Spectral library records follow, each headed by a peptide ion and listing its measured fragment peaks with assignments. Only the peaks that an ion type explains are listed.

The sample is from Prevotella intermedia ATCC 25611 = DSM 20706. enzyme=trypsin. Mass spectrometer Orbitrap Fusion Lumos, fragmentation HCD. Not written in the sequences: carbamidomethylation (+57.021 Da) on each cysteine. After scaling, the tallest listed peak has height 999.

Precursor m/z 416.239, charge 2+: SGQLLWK
[
84.044|176 imm Q-NH3
84.081|179 imm K-NH3
86.096|462 imm L/I
101.070|539 imm Q
117.065|285 a2+
129.102|411 y1-H2O+
130.086|311 y1-NH3+
145.060|501 b2+
147.112|440 y1+
159.091|469 imm W
186.087|224 int(GQ)
273.119|467 b3+
316.163|170 y2-NH3+
333.192|999 y2+
446.276|310 y3+
559.359|346 y4+
670.393|218 y5-NH3+
744.436|185 y6+
]
P(correct): 99%